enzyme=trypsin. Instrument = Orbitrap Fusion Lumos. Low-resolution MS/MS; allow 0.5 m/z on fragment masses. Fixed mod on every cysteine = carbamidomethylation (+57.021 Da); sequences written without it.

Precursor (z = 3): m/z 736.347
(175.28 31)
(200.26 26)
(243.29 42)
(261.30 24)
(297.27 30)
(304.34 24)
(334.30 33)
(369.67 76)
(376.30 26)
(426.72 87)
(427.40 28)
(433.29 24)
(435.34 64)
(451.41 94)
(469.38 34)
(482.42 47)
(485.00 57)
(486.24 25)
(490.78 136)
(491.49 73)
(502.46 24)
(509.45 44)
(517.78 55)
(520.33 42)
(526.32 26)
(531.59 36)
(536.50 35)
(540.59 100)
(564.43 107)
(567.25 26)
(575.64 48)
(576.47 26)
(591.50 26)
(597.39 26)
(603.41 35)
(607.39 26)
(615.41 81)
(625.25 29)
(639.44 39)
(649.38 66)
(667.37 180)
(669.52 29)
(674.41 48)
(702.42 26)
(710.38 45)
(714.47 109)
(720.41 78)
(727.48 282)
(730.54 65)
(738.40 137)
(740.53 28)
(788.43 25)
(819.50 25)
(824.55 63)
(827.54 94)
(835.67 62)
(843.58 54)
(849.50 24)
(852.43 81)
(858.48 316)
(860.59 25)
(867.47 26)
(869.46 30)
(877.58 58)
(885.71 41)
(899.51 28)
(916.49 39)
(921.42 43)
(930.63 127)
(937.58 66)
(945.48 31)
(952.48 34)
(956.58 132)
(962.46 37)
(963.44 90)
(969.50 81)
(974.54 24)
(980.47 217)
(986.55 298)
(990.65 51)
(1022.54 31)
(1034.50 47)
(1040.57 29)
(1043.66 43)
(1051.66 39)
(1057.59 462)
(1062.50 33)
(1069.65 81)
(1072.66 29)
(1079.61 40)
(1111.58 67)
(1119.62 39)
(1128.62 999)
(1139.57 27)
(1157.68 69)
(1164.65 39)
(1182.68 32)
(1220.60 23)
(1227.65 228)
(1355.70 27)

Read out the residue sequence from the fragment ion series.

Charge 3+ and m/z 736.347 put the neutral mass of the precursor at 2206.019 Da.

y-ion series, C-terminus onward, starting at 19.018 (water plus a proton):
y1 175.28: +156.26 = R
y2 304.34: +129.06 = E
y3 451.41: +147.07 = F
y4 564.43: +113.02 = L/I
y5 727.48: +163.05 = Y
y6 858.48: +131.00 = M
y7 986.55: +128.07 = K/Q
y8 1057.59: +71.04 = A
y9 1128.62: +71.03 = A
y10 1227.65: +99.03 = V
y11 1355.70: +128.05 = K/Q
Spacing between the final y ion and MH+: 851.33 = a gap (residues unknown)

b ions, from the N-terminus, starting at a proton (1.007):
b2 261.30: +260.29 = a gap (could be E + M, or F + L/I, or L/I + M(+15.99), or P + Y, in either order)
b3 376.30: +115.00 = D
b5 520.33: +144.03 = a gap (could be G + S, in either order)
b6 667.37: +147.04 = F
b7 738.40: +71.03 = A
b8 852.43: +114.03 = N
b9 980.47: +128.04 = K/Q
b10 1079.61: +99.14 = V

Combined: {260.29}D{144.03}FAN(K/Q)VAA(K/Q)MYLFER. These steps give only the mass of each gap. I and L are not distinguished.

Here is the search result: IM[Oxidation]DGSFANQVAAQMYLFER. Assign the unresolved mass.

The gap of 260.29 is IM[Oxidation], calculated 260.119.
The gap of 144.03 is GS, calculated 144.053.
Total: 2206.019 Da calculated, 2206.019 Da from the precursor.

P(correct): 99%
What each peak is: y1 = 175.28 | y2 = 304.34 | y3 = 451.41 | y4 = 564.43 | y5 = 727.48 | y6 = 858.48 | y7 = 986.55 | y8 = 1057.59 | y9 = 1128.62 | y10 = 1227.65 | y11 = 1355.70 | y16(2+) = 916.49 | b2 = 261.30 | b3 = 376.30 | b5 = 520.33 | b6 = 667.37 | b7 = 738.40 | b8 = 852.43 | b8(2+) = 426.72 | b9 = 980.47 | b9(2+) = 490.78 | b10 = 1079.61 | b10(2+) = 540.59 | y7-NH3 = 969.50 | y8-NH3 = 1040.57 | b6-H2O = 649.38 | b7-H2O = 720.41 | b9-H2O = 962.46 | b9-NH3 = 963.44